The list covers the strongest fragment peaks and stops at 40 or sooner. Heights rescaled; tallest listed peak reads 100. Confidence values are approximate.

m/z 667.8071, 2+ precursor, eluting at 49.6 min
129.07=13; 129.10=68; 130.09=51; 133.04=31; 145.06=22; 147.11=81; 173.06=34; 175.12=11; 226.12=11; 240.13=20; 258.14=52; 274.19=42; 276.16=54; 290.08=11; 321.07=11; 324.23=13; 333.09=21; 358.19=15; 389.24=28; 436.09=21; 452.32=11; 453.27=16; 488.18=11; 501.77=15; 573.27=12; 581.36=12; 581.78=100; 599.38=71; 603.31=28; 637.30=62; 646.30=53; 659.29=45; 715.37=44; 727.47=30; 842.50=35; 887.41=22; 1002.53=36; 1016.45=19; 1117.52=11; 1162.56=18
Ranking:
1) (+43.01)-EC(+57.02)C(+57.02)DKPLLEK | 90%
Mods: carbamylation on the N-terminus, carbamidomethylation on C2 and carbamidomethylation on C3
Monoisotopic mass: 1333.6006 Da
Mass error: -0.7 ppm
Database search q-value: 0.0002
Source protein: Albumin (ALB, P02769)
Position in protein: 300-309
Protein's organism: Bos taurus
Precursor neutral mass: 1333.600 Da
Order taken from the database: P6-L7
Peaks accounted for: 129.10 (y1-H2O+), 130.09 (y1-NH3+), 133.04 (immonium C(cam)), 145.06 (a1+), 147.11 (y1+), 173.06 (b1+), 258.14 (y2-H2O+), 276.16 (y2+), 321.07 (int C(+57.02)C(+57.02)), 324.23 (int PLL), 333.09 (b2+), 389.24 (y3+), 436.09 (int C(+57.02)C(+57.02)D), 452.32 (int KPLL), 453.27 (int PLLE), 501.77 (y8++), 573.27 (y9-NH3++), 581.36 (y5-H2O+), 581.78 (y9++), 599.38 (y5+), 659.29 (precursor-NH3++), 727.47 (y6+), 842.50 (y7+), 1002.53 (y8+), 1162.56 (y9+)

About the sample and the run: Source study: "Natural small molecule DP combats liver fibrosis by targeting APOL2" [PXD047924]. The sample analysed here came from Homo sapiens. Proteolysis was carried out with trypsin. Fragmentation by HCD; spectra measured on Q Exactive.